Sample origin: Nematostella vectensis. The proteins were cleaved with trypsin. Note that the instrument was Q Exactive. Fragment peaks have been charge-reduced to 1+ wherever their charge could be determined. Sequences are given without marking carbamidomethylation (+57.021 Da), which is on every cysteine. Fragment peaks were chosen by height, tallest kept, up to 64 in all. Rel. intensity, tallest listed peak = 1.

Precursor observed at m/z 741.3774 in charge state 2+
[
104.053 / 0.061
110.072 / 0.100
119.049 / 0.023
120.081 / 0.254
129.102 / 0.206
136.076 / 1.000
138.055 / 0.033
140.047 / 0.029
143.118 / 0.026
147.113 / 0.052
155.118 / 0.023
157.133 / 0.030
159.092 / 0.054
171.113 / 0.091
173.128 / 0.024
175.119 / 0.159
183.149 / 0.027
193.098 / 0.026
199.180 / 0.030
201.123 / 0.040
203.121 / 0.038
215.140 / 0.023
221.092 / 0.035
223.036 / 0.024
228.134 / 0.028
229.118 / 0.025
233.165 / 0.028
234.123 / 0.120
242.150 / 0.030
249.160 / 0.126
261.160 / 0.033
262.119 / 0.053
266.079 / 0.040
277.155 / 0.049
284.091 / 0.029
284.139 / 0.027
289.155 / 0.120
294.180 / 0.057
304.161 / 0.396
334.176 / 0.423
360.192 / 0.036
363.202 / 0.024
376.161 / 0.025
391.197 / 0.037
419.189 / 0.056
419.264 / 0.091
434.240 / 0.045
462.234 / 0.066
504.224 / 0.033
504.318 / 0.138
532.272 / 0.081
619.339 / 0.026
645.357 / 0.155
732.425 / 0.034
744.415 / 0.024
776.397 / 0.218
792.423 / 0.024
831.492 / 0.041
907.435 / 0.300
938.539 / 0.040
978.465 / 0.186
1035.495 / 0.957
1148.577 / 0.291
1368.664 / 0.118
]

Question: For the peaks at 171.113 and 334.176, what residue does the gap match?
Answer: Gap of 163.063 observed, consistent with residue mass 163.063 for tyrosine (Y).

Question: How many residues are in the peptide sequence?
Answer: Peptide length = 13 residues.

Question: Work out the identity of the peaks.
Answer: immonium M at 104.05 | immonium Y at 136.08 | a2 at 143.12 | b2 at 171.11 | y1 at 175.12 | int(GY-CO) at 193.10 | int(LD-CO) at 201.12 | int(GY) at 221.09 | int(LD) at 229.12 | int(LGA) at 242.15 | int(YL-CO) at 249.16 | int(YL) at 277.16 | y2 at 304.16 | b3 at 334.18 | int(GYLG) at 391.20 | y3 at 419.19 | y4 at 532.27 | y5 at 645.36 | y6 at 776.40 | y7 at 907.44 | y8 at 978.47 | y9 at 1035.50 | y10 at 1148.58 | y12 at 1368.66

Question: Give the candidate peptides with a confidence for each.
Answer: IGYLGAMMLLDER - secure

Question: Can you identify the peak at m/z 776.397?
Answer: The peak at m/z 776.397 comes from y6, that is, the last 6 residues (MLLDER), charge 1+.

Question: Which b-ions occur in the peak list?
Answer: b2 and b3.